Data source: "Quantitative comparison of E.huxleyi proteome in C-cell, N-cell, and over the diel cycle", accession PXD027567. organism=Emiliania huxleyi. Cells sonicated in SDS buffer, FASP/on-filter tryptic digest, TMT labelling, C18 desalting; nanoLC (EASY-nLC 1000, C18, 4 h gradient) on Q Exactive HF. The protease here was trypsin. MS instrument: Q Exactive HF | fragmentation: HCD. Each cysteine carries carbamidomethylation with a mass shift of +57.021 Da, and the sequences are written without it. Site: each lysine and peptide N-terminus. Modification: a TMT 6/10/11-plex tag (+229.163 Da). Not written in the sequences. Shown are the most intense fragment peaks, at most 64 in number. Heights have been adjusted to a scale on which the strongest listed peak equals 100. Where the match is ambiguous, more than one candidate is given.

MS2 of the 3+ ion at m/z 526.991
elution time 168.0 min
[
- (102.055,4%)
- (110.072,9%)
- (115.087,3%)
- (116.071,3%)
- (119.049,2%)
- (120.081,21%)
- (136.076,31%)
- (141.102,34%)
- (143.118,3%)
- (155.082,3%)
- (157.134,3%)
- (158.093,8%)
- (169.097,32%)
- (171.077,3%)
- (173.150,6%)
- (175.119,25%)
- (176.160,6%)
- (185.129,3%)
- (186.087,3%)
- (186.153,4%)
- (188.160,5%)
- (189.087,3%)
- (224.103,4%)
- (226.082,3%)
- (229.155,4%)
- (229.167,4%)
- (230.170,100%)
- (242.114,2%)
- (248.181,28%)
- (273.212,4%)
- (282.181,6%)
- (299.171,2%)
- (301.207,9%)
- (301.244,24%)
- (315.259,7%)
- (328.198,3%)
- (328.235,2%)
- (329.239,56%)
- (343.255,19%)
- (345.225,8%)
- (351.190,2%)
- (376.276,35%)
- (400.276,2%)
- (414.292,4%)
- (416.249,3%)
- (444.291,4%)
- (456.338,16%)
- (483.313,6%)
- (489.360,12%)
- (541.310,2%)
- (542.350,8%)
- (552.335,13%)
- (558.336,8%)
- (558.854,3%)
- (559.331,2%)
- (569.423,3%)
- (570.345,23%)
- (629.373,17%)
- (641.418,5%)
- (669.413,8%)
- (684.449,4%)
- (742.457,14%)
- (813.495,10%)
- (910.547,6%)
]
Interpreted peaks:
  175.119 y1+ +R
  345.225 y3+ +GI
  444.291 y4+ +V
  558.336 y5+ +N
  629.373 y6+ +A
  742.457 y7+ +L
  813.495 y8+ +A
  910.547 y9+ +P
  329.239 b1+ +V
  483.313 b3+ +PG
  570.345 b4+ +S
  669.413 b5+ +V
  158.093 y1-NH3+
  328.198 y3-NH3+
  541.310 y5-NH3+
  552.335 b4-H2O+
  301.244 a1+
  542.350 a4+
  641.418 a5+
  224.103 int. PGS-H2O
  242.114 int. PGS
  282.181 int. PAL
  299.171 int. LAN
  230.170 cleaved tag
Assignment: VPGSVPALANVGIR
Certainty: confident, 99%
Molecular formula: C68[13C]4H124N19[15N]O19; Share of listed intensity explained: 51%; Cleavages seen: 11 of 13; Organism: Emiliania huxleyi; Measured neutral mass: 1577.951 Da; Stretches of unproven order: P2-G3, G12-I13